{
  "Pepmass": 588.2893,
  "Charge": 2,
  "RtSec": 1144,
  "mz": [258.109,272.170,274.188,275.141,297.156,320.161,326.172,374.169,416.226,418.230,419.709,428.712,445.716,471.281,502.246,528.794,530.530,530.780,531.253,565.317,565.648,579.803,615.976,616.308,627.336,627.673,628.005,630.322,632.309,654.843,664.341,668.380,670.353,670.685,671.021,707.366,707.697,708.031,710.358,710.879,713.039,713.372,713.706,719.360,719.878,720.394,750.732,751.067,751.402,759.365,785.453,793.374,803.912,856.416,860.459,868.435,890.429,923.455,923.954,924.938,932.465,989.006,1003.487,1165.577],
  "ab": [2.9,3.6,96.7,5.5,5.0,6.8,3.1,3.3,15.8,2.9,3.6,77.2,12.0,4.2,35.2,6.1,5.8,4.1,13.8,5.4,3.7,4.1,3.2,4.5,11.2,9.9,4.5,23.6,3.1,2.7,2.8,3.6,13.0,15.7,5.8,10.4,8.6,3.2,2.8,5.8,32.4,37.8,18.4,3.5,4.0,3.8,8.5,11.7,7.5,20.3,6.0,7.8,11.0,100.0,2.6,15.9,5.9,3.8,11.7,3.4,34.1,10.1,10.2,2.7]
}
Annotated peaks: 856.416: y(8); 428.712: y(8)²⁺; 502.246: y(9)²⁺; 630.322: y(6); 759.365: y(7); 416.226: y(4); 531.253: y(5); 1003.487: y(9); 320.161: b(3); 419.709: y(8)-H2O²⁺; 272.170: y(2); 374.169: FPE internal; 326.172: PEV internal
Best hit: TAFPEVDGSPR
Probability: 99%
PTMs: none
Chemical formula: C51H78N14O18
Monoisotopic mass: 1174.5619 Da
Mass error: +1.9 ppm
Share of listed intensity explained: 38%
Cleavages seen: 7 of 10
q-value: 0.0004
Protein: Non-ribosomal peptide synthase MxaA (MXAN_4525, Q1D3T0)
Protein's organism: Myxococcus xanthus
Observed mass: 1174.564 Da
Order taken from the database: T1-A2, G8-S9, P10-R11

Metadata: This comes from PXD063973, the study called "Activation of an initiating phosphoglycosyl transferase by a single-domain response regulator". The sample is from Myxococcus xanthus DK 1622. Enzymatic digestion was performed using trypsin. Acquired on Orbitrap Exploris 480 with HCD.